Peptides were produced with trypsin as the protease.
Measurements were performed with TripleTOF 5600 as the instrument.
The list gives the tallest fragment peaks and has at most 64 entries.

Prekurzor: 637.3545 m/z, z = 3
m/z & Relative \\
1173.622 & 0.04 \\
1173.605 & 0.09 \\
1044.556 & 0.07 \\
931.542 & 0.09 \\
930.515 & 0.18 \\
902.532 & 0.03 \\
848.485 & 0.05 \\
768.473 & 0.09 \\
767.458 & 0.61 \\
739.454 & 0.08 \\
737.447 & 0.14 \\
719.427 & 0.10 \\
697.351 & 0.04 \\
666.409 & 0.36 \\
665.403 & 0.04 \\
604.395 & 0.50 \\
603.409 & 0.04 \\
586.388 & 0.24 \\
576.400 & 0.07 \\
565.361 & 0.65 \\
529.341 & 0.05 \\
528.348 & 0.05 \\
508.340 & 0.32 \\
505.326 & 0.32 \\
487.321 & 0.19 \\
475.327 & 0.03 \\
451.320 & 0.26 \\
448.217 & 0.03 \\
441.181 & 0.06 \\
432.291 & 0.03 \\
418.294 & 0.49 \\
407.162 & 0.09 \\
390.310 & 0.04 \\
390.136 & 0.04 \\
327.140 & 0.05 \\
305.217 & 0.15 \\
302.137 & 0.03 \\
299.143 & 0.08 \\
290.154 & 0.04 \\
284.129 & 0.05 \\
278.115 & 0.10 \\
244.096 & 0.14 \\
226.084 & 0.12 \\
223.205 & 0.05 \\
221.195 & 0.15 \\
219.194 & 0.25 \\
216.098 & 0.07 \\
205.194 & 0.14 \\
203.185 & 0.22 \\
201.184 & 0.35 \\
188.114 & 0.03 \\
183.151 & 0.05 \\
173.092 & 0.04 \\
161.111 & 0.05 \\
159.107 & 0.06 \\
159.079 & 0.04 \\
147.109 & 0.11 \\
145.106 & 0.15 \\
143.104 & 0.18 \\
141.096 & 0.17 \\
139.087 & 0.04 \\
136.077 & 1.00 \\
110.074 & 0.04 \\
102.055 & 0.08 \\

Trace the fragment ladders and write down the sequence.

Precursor m/z 637.3545, charge 3+, neutral mass 1909.042 Da.

Reading the y ions from the C-terminus, with water plus a proton (19.018) as the start:
y1 451.320: +432.302 = K(+304.21)
y2 508.340: +57.020 = G
y3 565.361: +57.021 = G
y4 666.409: +101.048 = T
y5 737.447: +71.038 = A
MH+ - last y ion: 1172.60 = an unread stretch

Take a proton (1.007) as the start and read the b series from the N-terminus:
b1 418.294: +417.287 = L/I with the terminal +304.21
b2 505.326: +87.032 = S
b3 604.395: +99.069 = V
b4 767.458: +163.063 = Y
b5 930.515: +163.057 = Y
b6 1044.556: +114.041 = N
b7 1173.605: +129.049 = E

So the match is (itraq8)-ISVYYNEATGGK(itraq8), and its mass works out to 1909.041 Da. Note that the steps do not separate L from I.

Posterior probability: 99%
Marked peaks:
m/z 451.32: y1
m/z 508.34: y2
m/z 565.36: y3
m/z 666.41: y4
m/z 737.45: y5
m/z 418.29: b1
m/z 505.33: b2
m/z 604.40: b3
m/z 767.46: b4
m/z 930.52: b5
m/z 1044.56: b6
m/z 1173.61: b7
m/z 719.43: y5-H2O
m/z 848.49: y6-H2O
m/z 487.32: b2-H2O
m/z 586.39: b3-H2O
m/z 576.40: a3
m/z 902.53: a5
m/z 173.09: internal-AT
m/z 216.10: internal-TGG
m/z 278.12: internal-YN
m/z 102.06: imm(E)
m/z 136.08: imm(Y)